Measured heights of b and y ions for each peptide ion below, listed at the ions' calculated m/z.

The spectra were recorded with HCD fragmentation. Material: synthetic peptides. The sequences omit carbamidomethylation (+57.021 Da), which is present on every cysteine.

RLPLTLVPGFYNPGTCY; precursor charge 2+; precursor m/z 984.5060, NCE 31
270.19 (40) = b2+
342.11 (230) = y2+
443.16 (47) = y3+
480.33 (26) = b4+
500.18 (12) = y4+
581.38 (23) = b5+
597.23 (1000) = y5+
686.39 (4) = b12++
694.46 (133) = b6+
711.28 (91) = y6+
734.92 (4) = b13++
793.53 (863) = b7+
813.95 (4) = b15++
874.34 (4) = y7+
890.58 (6) = b8+
947.60 (20) = b9+
1094.67 (66) = b10+
1175.48 (233) = y10+
1257.74 (99) = b11+
1274.55 (11) = y11+
1371.78 (432) = b12+
1525.85 (20) = b14+
1626.90 (24) = b15+

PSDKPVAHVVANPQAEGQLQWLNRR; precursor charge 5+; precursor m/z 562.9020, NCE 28
175.12 (16) = y1+
185.09 (21) = b2+
278.15 (2) = b8+++
279.68 (3) = y4++
300.12 (33) = b3+
311.17 (6) = b9+++
344.19 (13) = b10+++
367.87 (22) = b11+++
371.88 (2) = y8+++
372.72 (15) = y5++
390.89 (31) = y9+++
405.89 (51) = b12+++
416.72 (141) = b8++
428.21 (38) = b4+
433.90 (5) = y10+++
436.75 (23) = y6++
438.24 (221) = b13+++
445.26 (3) = y3+
457.58 (6) = y11+++
466.25 (276) = b9++
480.92 (14) = b14+++
493.29 (38) = y7++
500.27 (6) = y12+++
504.60 (21) = b15+++
515.79 (185) = b10++
532.62 (628) = y13+++
551.31 (271) = b11++
557.32 (29) = y8++
585.83 (457) = y9++
608.33 (899) = b12++
624.34 (8) = b6+
650.35 (361) = y10++
656.85 (31) = b13++
685.87 (1000) = y11++
695.37 (11) = b7+
720.88 (29) = b14++
749.90 (91) = y12++
756.40 (7) = b15++
798.42 (26) = y13++
832.43 (14) = b8+
855.45 (9) = y14++
931.50 (10) = b9+
1215.65 (6) = b12+

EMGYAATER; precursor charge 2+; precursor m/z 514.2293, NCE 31
175.12 (142) = y1+
261.09 (54) = b2+
304.16 (41) = y2+
318.11 (38) = b3+
355.68 (10) = y6++
405.21 (186) = y3+
476.25 (489) = y4+
547.28 (1000) = y5+
710.35 (125) = y6+
767.37 (789) = y7+
898.41 (20) = y8+

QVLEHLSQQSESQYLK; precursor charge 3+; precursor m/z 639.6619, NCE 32
147.11 (339) = y1+
228.13 (140) = b2+
260.20 (285) = y2+
304.16 (21) = b5++
319.68 (22) = y5++
404.22 (25) = b7++
423.26 (303) = y3+
470.26 (20) = b4+
551.32 (78) = y4+
555.77 (19) = y9++
607.32 (38) = b5+
638.35 (570) = y5+
683.83 (28) = b12++
720.40 (39) = b6+
724.36 (214) = y12++
767.39 (448) = y6+
788.88 (80) = y13++
807.44 (91) = b7+
845.43 (389) = y14++
854.43 (1000) = y7+
894.96 (76) = y15++
935.49 (70) = b8+
982.48 (328) = y8+
1110.54 (91) = y9+
1197.57 (318) = y10+
1310.66 (101) = y11+

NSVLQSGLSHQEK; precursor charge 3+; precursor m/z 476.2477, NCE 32
147.11 (161) = y1+
202.08 (320) = b2+
271.14 (38) = y4++
276.16 (94) = y2+
301.15 (215) = b3+
314.66 (101) = y5++
371.20 (54) = y6++
399.71 (85) = y7++
404.21 (145) = y3+
414.23 (22) = b4+
443.22 (339) = y8++
507.25 (225) = y9++
541.27 (217) = y4+
563.80 (541) = y10++
613.33 (123) = y11++
628.30 (457) = y5+
656.85 (56) = y12++
741.39 (107) = y6+
798.41 (318) = y7+
885.44 (1000) = y8+
1013.50 (122) = y9+
1126.59 (37) = y10+

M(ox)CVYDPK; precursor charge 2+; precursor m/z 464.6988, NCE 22
147.11 (23) = y1+
244.17 (1000) = y2+
308.07 (153) = b2+
359.19 (22) = y3+
407.14 (210) = b3+
522.26 (85) = y4+
570.21 (39) = b4+
621.32 (72) = y5+
685.23 (576) = b5+
781.35 (32) = y6+

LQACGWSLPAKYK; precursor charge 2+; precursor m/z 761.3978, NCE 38
147.11 (219) = y1+
242.15 (805) = b2+
310.18 (247) = y2+
313.19 (221) = b3+
360.23 (44) = y6++
438.27 (212) = y3+
606.36 (1000) = y5+
719.45 (158) = y6+
806.48 (249) = y7+
1049.58 (168) = y9+
1280.65 (91) = y11+